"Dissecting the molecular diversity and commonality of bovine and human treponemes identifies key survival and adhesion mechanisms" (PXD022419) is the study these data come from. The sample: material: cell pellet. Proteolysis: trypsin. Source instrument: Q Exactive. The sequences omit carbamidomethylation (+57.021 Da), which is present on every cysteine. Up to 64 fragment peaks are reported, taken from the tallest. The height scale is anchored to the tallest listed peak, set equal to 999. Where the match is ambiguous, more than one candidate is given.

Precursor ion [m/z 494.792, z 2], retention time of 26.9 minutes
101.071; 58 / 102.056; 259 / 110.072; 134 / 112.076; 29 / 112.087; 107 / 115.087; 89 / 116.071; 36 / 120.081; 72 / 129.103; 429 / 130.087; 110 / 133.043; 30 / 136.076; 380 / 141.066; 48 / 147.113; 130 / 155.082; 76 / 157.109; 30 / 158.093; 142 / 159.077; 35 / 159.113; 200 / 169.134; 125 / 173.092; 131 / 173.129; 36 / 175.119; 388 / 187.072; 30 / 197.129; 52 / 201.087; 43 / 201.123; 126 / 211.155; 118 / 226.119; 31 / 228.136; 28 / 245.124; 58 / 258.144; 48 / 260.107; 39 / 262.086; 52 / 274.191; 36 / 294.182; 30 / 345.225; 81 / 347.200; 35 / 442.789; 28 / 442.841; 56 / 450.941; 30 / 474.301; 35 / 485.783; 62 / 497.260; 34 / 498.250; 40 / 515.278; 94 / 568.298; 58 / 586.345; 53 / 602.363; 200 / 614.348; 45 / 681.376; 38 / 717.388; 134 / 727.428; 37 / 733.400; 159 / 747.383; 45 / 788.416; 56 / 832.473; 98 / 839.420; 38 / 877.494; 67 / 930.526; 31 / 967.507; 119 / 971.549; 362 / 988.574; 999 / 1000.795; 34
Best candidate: RVMQVLSR
P(correct): 0.99
Could also be: none close
Mods: none
Monoisotopic mass: 987.5648 Da
Matched intensity: 39%
Bond coverage: 7 of 7
Order not fixed by the main ion series: none
Peaks accounted for: 101.07 = Imm-Q, 112.09 = Imm-R-17, 157.11 = y1-18, 158.09 = y1-17, 175.12 = y1, 245.12 = y2-17, 258.14 = b4^2, 474.30 = y4, 485.78 = precursor-18^2, 497.26 = b4-18, 498.25 = b4-17, 515.28 = b4, 602.36 = y5, 614.35 = b5, 727.43 = b6, 733.40 = y6, 832.47 = y7, 988.57 = precursor